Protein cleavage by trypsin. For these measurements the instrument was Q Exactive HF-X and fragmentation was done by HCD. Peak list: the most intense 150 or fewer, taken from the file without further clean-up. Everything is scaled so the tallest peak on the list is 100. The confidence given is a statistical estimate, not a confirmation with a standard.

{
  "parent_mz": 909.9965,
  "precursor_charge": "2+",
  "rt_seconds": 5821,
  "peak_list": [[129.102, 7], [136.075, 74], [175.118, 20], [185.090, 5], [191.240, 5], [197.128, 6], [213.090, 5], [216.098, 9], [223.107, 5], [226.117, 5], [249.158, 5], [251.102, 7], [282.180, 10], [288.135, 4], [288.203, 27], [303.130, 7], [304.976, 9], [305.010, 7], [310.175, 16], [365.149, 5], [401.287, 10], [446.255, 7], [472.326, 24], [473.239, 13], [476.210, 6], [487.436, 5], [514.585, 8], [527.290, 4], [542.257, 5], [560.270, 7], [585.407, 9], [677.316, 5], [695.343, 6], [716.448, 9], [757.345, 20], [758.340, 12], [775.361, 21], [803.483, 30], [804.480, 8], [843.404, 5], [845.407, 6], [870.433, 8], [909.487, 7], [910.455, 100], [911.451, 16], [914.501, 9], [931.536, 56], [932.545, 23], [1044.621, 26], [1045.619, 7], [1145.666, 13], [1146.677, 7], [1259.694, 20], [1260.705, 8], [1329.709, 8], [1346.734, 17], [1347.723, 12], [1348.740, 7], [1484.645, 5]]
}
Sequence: (-17.03)-QVVYSNTIQSMIAIIR (99%)
Modified residues: cyclisation to pyroglutamate on the N-terminus; Precursor error: +4.1 ppm; Share of listed intensity explained: 62%; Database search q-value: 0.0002; Neutral mass: 1817.978 Da; Order not shown by the fragments: Q1-V3
Assignments:
* 136.08 = immonium Y
* 931.54 = y8
* 803.48 = y7
* 288.20 = y2
* 1044.62 = y9
* 472.33 = y4
* 932.55 = y8 13C
* 775.36 = b7
* 757.35 = b7-H2O
* 175.12 = y1
* 1346.73 = y12
* 310.18 = b3
* 1145.67 = y10
* 473.24 = b4
* 401.29 = y3
* 282.18 = a3
* 716.45 = y6
* 585.41 = y5
* 216.10 = internal-NT
* 804.48 = y7 13C
* 870.43 = b8-H2O
* 1329.71 = y12-NH3
* 1045.62 = y9 13C
* 303.13 = internal-SNT
* 1146.68 = y10 13C
* 251.10 = internal-YS
* 560.27 = b5
* 542.26 = b5-H2O
* 223.11 = internal-YS-CO